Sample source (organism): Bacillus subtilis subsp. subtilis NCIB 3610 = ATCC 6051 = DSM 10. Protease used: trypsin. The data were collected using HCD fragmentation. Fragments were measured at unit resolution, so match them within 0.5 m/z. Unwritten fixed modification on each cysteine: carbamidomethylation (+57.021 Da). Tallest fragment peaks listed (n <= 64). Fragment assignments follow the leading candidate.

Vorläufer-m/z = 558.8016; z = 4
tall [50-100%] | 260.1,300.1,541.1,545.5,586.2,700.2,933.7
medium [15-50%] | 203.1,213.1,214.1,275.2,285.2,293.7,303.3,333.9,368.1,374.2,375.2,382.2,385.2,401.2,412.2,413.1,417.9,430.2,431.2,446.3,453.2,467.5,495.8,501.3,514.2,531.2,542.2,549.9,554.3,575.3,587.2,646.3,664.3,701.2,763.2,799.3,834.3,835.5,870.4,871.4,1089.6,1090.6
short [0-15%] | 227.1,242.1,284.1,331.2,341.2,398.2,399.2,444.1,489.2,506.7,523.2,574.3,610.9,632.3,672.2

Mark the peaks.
{"y6": 586.2, "b11²⁺": 545.5, "y7": 700.2, "b8": 834.3, "y4": 374.2, "b11": 1089.6, "y8": 799.3, "y9": 870.4, "b7": 763.2, "y3": 303.3, "y7 isotope": 701.2, "y6 isotope": 587.2, "y6²⁺": 293.7, "b9²⁺": 467.5, "b8²⁺": 417.9, "b13²⁺ or b6-H2O": 646.3, "b6": 664.3, "b8 isotope": 835.5, "b11 isotope": 1090.6, "b7²⁺": 382.2, "p-H2O⁴⁺": 554.3, "b4": 399.2, "b12²⁺": 610.9, "b3": 284.1, "y11²⁺": 506.7, "y5": 489.2}

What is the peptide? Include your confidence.
ALVDHQVAVVGMAAAVNPDAGVK
Assignment confidence: 99%